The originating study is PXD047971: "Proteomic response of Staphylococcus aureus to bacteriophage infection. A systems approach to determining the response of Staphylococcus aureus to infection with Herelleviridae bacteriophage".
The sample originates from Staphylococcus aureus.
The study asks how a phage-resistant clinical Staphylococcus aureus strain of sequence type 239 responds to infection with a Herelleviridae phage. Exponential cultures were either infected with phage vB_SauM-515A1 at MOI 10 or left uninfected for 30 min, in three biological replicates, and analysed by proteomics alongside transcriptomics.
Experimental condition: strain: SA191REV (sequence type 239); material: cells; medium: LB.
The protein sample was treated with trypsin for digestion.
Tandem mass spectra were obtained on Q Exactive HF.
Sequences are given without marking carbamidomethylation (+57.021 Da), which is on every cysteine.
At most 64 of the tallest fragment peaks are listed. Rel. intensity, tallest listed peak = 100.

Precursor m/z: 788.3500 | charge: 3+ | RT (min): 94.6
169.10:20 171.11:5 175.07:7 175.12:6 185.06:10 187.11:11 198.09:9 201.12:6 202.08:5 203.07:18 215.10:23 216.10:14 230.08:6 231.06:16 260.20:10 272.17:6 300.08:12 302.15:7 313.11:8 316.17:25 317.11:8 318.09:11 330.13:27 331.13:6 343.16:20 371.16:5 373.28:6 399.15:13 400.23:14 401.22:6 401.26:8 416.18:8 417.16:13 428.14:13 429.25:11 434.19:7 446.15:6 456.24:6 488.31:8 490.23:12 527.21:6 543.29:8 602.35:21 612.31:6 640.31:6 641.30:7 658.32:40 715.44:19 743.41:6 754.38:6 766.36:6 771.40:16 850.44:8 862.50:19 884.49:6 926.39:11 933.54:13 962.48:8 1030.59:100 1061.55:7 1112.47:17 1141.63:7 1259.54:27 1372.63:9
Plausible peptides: {"GIYDGGGWNAIFWCNHDQPR": "90%"}
PTMs: only the fixed ones
Chemical formula: C106H143N31O30S
Bond coverage: 9 of 19
Order not fixed by the main ion series: G1-I2, Y3-A10, N15-D17
What each peak is: 171.11 -> b2 | 175.12 -> y1 | 272.17 -> y2 | 316.17 -> b3-H2O | 400.23 -> y3 | 766.36 -> y6 | 926.39 -> y7 | 1112.47 -> y8 | 1259.54 -> y9 | 1372.63 -> y10
Probably co-isolated: VDDSQPAFINDILK (2+), giving 215.10 -> b2 | 260.20 -> y2 | 330.13 -> b3 | 373.28 -> y3 | 417.16 -> b4 | 488.31 -> y4 | 602.35 -> y5 | 715.44 -> y6 | 862.50 -> y7 | 933.54 -> y8 | 1030.59 -> y9